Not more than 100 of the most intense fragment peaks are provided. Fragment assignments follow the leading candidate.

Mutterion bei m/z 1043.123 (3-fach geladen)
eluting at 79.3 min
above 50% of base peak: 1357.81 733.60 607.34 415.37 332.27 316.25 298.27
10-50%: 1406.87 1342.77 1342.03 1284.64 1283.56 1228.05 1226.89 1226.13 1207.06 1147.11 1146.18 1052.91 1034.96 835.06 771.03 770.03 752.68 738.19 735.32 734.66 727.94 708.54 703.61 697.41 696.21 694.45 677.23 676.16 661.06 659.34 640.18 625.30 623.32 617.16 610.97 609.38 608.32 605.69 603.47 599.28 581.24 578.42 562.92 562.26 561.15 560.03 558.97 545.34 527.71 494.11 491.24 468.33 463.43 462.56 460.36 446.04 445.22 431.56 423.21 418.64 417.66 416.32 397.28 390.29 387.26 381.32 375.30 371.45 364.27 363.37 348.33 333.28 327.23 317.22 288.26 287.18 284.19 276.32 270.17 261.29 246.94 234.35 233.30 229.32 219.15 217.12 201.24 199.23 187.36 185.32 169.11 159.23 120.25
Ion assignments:
234.35: y2
363.37: y3
607.34: y5
1146.18: y19++
1226.13: y20++
1283.56: y21++
1406.87: y23++
187.36: b2
316.25: b3
415.37: b4
562.26: b5
169.11: b2-H2O
298.27: b3-H2O
397.28: b4-H2O
659.34: b6-H2O
1052.91: y18++ or b18-H2O++
120.25: immonium F
159.23: immonium W
416.32: b4 isotope
608.32: y5 isotope
Peptide: VSEVFDC(cam)WFESGSMPYAQ(deam)VHYPFESK - 0.80
Precursor neutral mass: 3126.347 Da

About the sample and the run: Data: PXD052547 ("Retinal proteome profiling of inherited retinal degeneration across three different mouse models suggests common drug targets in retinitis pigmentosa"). The sample was sourced from Mus musculus. Conditions of this sample: material: retina; genotype: RhoP23H/WT heterozygous; health: retinitis pigmentosa model (autosomal dominant). Protease: trypsin. Acquisition: HCD on Orbitrap Fusion Lumos. The fragment scans are low resolution (about ±0.5 m/z).